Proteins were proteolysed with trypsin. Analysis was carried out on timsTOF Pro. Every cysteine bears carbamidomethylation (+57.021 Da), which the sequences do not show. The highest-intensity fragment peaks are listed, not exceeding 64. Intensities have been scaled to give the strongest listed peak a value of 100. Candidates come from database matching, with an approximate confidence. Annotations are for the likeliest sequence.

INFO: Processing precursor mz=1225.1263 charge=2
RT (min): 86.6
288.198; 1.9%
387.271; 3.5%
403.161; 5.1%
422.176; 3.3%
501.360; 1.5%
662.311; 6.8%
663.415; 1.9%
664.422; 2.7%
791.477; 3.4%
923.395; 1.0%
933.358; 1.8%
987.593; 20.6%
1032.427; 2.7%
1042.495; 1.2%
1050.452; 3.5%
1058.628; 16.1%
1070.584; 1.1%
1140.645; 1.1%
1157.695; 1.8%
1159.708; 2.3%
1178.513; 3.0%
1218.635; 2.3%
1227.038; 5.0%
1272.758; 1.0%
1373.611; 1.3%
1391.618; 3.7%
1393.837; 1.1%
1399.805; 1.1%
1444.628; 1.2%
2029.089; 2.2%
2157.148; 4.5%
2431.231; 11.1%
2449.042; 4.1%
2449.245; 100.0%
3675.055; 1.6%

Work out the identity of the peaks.
288.198 y2 +LR | 387.271 y3 +V | 663.415 y5 +YL | 791.477 y6 +Q | 987.593 y8 +PV | 1058.628 y9 +A | 1157.695 y10 +V | 1399.805 y12 +QN | 2029.089 y17 | 2157.148 y18 +Q | 662.311 b5 | 1050.452 b8 +CEV | 1178.513 b9 +Q | 1391.618 b11 +NV | 403.161 b3-18 | 1032.427 b8-18 | 1373.611 b11-18 | 1444.628 b12-18 | 2449.245 precursor

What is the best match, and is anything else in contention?
EYQLQCEVQNVAPVQYLVLR
Assignment confidence: confident, 99%

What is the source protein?
Sialic acid-binding Ig-like lectin 13 (LOC113083061, A0A6P6NMM3, Carassius auratus), residues 127 to 146; number of other genes with the same peptide: 3.

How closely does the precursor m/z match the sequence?
m/z (calc) = 1225.1308; error = -3.7 ppm.

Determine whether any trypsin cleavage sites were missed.
No, none.